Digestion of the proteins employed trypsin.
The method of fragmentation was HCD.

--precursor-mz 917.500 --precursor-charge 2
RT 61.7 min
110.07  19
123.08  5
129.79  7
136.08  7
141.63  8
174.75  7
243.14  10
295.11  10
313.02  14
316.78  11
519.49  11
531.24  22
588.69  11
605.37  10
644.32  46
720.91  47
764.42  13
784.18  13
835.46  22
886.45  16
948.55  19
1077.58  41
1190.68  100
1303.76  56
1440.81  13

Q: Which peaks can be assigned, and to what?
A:
y6 764.42
y7 +A 835.46
y8 +L 948.55
y9 +E 1077.58
y10 +L 1190.68
y11 +L 1303.76
y12 +H 1440.81
y12^2 720.91
b2 +YM 295.11
b4 +VH 531.24
b5 +L 644.32
b7 +LE 886.45
imm(H) 110.07
imm(Y) 136.08

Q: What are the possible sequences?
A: YMVHLLELAVTFIER, 0.99

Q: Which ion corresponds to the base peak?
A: The peak at m/z 1190.68 is y10: the last 10 residues (LELAVTFIER), charge 1+.